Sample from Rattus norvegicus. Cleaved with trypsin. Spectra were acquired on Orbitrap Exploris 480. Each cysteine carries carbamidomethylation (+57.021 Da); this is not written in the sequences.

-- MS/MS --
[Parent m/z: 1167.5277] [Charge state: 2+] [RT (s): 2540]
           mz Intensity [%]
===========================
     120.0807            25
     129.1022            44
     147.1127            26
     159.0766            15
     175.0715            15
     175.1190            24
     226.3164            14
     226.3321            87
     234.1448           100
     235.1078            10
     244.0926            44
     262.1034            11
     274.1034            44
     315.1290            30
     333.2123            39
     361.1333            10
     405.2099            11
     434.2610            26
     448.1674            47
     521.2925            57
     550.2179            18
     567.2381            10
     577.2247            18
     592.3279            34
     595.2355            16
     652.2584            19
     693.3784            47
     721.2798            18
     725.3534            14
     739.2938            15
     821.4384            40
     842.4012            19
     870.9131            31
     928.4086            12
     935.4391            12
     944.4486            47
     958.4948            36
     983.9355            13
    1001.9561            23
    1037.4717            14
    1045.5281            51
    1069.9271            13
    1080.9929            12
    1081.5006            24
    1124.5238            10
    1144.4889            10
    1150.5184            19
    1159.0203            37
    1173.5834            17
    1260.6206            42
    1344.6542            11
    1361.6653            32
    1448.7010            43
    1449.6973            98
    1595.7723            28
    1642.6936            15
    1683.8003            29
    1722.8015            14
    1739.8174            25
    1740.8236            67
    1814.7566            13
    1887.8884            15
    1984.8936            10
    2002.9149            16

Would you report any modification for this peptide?
None.

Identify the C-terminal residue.
Lysine, written K.

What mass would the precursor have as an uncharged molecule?
M = (m/z − 1.00728) × 2 = 2333.041 Da.

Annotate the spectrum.
147.11 (y1), 234.14 (y2), 333.21 (y3), 434.26 (y4), 521.29 (y5), 592.33 (y6), 693.38 (y7), 821.44 (y8), 958.49 (y9), 1045.53 (y10), 1173.58 (y11), 1260.62 (y12), 1361.67 (y13), 1448.70 (y14), 1595.77 (y15), 1739.82 (y17), 175.07 (b2), 262.10 (b3), 448.17 (b5), 595.24 (b6), 652.26 (b7), 739.29 (b8), 129.10 (y1-18), 1722.80 (y17-17), 935.44 (y18-17^2+), 1984.89 (y19-17), 244.09 (b3-18), 315.13 (b4-18), 577.22 (b6-18), 721.28 (b8-18), 567.24 (a6), 1159.02 (prec-17^2+), 159.08 (int. SA), 235.11 (int. SF), 274.10 (int. SAD), 361.13 (int. SSAD), 120.08 (imm F)

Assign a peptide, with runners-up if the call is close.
{"SSSADFGSFSTSQSHQTASTVSK": "99%"}

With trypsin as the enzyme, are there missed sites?
No missed sites.

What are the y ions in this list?
y1, y2, y3, y4, y5, y6, y7, y8, y9, y10, y11, y12, y13, y14, y15 and y17.

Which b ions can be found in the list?
b2, b3, b5, b6, b7 and b8.

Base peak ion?
The peak at m/z 234.1448 is the ion y2, which here means the last 2 residues (SK), charge 1+.